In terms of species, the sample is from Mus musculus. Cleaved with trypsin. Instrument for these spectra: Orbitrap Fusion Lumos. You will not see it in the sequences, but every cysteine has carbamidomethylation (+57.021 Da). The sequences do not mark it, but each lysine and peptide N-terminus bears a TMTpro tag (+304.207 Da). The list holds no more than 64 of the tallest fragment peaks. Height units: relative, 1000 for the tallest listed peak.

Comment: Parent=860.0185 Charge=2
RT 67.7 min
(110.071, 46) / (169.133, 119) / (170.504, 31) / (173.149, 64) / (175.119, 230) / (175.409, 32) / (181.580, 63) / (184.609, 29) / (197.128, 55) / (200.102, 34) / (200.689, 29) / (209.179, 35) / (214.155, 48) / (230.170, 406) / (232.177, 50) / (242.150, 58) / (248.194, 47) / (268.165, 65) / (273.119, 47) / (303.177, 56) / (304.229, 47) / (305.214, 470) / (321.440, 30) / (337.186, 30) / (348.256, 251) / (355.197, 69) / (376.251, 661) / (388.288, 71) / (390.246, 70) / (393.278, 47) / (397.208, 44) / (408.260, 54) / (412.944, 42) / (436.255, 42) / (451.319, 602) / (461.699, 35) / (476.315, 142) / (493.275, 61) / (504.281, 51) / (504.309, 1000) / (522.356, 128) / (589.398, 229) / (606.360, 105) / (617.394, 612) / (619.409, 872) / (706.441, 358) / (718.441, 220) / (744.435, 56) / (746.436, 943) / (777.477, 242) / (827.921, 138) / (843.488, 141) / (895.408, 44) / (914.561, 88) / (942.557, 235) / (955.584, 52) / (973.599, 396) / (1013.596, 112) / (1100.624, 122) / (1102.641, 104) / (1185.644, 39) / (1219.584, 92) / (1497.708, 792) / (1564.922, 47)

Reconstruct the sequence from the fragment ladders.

Given a precursor m/z of 860.0185 and a charge of 2+, the neutral mass equals 1718.022 Da.

The y-ion series, read from the C-terminus, with a start of 19.018 (water plus a proton):
y1 451.319: +432.301 = K(+304.21)
y2 522.356: +71.037 = A
y3 619.409: +97.053 = P
y4 706.441: +87.032 = S
y5 777.477: +71.036 = A
y7 973.599: +196.122 = a gap that could be P + V
y8 1102.641: +129.042 = E
Intact peptide (MH+) less the final y ion: 616.39 = a gap, not read here

b series, read from the N-terminus, starting from a proton (1.007):
b1 376.251: +375.244 = A with the terminal +304.21
b2 504.309: +128.058 = Q
b3 617.394: +113.085 = L/I
b4 746.436: +129.042 = E
b5 843.488: +97.052 = P
b6 942.557: +99.069 = V
b7 1013.596: +71.039 = A
b8 1100.624: +87.028 = S
From the last b ion up to MH+ less water: 600.40 = a gap, not read here

Peptide match AQLEPVASPAK; calc. mass 1718.022 Da. These steps cannot tell L from I.

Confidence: secure
Matched peaks: int(PV-CO) at 169.133 | int(PV) at 197.128 | int(QL-CO) at 214.155 | int(QL) at 242.150 | int(PVA) at 268.165 | cleaved tag at 305.214 | a1 at 348.256 | int(PVAS) at 355.197 | b1 at 376.251 | int(EPVA) at 397.208 | y1 at 451.319 | a2 at 476.315 | b2 at 504.309 | y2 at 522.356 | a3 at 589.398 | b3 at 617.394 | y3 at 619.409 | y4 at 706.441 | a4 at 718.441 | b4 at 746.436 | y5 at 777.477 | b5 at 843.488 | a6 at 914.561 | b6 at 942.557 | y7-H2O at 955.584 | y7 at 973.599 | b7 at 1013.596 | b8 at 1100.624 | y8 at 1102.641